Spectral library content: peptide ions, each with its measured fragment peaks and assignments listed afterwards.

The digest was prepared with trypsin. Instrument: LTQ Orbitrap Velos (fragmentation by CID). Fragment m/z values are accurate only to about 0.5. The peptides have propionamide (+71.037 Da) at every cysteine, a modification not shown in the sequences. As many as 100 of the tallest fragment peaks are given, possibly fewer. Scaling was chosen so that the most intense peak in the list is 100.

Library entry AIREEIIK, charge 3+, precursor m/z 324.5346
* 129.1: 1
* 147.1: 2
* 157.1: 12 a2+
* 185.1: 7 b2+
* 187.2: 1
* 217.1: 1
* 245.1: 2
* 260.2: 5 y2+
* 286.2: 3
* 300.2: 6 b5++
* 307.0: 2
* 312.7: 5
* 315.3: 2
* 318.7: 2
* 342.8: 7
* 356.8: 2 b6++
* 373.3: 5 y3+
* 376.3: 1
* 381.4: 1
* 385.3: 8 y6-H2O++
* 388.5: 1
* 389.2: 1
* 393.2: 1
* 394.4: 100 y6++
* 402.3: 2
* 403.3: 3
* 412.0: 1
* 415.2: 1
* 430.2: 6
* 441.9: 3 y7-H2O++
* 450.9: 29 y7++
* 599.3: 3 b5+
Estimated confidence: confident, 99%